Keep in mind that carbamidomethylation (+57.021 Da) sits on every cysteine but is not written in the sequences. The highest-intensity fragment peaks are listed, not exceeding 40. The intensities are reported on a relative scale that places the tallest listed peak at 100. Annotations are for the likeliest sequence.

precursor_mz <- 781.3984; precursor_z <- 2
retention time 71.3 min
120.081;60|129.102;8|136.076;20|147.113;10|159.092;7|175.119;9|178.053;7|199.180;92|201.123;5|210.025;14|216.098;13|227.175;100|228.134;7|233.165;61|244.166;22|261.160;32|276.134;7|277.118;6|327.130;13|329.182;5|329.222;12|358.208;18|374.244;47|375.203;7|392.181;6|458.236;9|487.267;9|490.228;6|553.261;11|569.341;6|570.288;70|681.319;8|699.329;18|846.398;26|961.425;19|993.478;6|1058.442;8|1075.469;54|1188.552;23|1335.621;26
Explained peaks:
y1 +K	147.113
y2 +P	244.166
y3 +N	358.208
y5 +PD	570.288
y6 +E	699.329
y7 +F	846.398
y8 +D	961.425
y9 +N	1075.469
y10 +I	1188.552
y11 +F	1335.621
b2 +LI	227.175
b3 +F	374.244
y1-H2O	129.102
y5-NH3	553.261
y6-H2O	681.319
y9-NH3	1058.442
a2	199.180
int. IN	228.134
int. IF-CO	233.165
int. IF	261.160
int. FE	277.118
int. PDN	327.130
int. FIN	375.203
int. FIND	490.228
immonium F	120.081
Peptide: LIFINDFEPDNPK
Certainty: firm, 99%
Modifications: none
Calculated mass: 1560.7824 Da
Explained intensity: 85%
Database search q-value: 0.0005
Organism: Porites lobata
Precursor neutral mass: 1560.782 Da
Specificity: one end was not made by the enzyme
Residues whose order the peaks leave open: P9-D10

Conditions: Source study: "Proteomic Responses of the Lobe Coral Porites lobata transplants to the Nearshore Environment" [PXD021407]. The sample analysed here came from Porites lobata. Coral host S9 fraction in 6 M urea, centrifuged to remove zooxanthellae; reduced, alkylated, trypsin-digested; nanoLC C18 (5-35% acetonitrile, 90 min) on Q Exactive, top-20 DDA, triplicate injections, QC every 5th injection. Recorded for this sample: material: coral fragment; extract: host S9 post-mitochondrial protein fraction, tryptic digest. The sample was digested using trypsin. Measured on Q Exactive (HCD).